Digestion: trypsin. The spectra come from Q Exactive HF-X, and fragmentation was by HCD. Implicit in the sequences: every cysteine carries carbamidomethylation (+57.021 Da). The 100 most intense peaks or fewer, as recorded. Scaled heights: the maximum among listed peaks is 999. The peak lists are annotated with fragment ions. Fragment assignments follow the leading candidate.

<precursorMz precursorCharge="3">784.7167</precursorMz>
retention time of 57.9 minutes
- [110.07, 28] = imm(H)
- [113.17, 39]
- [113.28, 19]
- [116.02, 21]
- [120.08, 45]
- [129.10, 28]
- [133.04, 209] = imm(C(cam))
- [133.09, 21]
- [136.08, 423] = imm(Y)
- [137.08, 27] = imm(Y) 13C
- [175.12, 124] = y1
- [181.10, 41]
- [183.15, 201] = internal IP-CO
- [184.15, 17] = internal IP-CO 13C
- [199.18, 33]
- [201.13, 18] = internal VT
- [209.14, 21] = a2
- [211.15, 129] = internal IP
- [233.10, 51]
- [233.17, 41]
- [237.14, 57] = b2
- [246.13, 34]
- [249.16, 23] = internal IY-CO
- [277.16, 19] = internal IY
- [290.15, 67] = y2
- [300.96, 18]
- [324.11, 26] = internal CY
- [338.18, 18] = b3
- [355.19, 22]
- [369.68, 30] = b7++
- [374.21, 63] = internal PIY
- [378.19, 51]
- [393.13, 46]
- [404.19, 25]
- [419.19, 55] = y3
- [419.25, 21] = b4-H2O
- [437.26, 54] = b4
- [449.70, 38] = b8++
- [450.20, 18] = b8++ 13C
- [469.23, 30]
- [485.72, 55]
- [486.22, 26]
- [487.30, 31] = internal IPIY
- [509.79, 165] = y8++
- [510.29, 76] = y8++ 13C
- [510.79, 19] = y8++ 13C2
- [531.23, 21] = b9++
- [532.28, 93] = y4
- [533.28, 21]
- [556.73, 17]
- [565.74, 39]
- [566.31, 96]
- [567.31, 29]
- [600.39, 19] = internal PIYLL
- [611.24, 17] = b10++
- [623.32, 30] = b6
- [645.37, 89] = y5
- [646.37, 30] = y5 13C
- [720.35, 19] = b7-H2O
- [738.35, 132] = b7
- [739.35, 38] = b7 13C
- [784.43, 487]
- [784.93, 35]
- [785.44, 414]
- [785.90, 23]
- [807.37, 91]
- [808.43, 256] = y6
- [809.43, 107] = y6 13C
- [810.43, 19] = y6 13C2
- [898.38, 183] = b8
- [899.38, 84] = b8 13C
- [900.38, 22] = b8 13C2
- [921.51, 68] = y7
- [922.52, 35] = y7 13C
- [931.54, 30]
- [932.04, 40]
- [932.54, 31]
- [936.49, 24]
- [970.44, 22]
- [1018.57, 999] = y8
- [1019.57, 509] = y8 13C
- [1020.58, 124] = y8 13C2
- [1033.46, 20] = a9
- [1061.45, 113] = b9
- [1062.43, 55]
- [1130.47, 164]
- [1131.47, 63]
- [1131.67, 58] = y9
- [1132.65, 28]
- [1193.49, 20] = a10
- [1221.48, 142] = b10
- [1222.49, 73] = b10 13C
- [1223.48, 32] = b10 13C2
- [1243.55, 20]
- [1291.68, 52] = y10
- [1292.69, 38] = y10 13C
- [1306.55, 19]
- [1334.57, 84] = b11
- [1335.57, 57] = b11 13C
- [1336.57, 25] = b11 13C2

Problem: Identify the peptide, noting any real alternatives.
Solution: HVTVEGDCYCIPIYLLEDR 0.99

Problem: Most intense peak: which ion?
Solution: m/z 1018.57 is due to y8, that is, the last 8 residues (PIYLLEDR), charge 1+.

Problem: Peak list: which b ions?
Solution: b2, b3, b4, b6, b7, b8, b9, b10 and b11.

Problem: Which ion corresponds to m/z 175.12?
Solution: m/z 175.12 = y1; the last residue (R), charge 1+.

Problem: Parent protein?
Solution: Uncharacterized protein (CKN69_08970, A0A2R7ZWE7, Carnobacterium divergens), residues 197 to 215.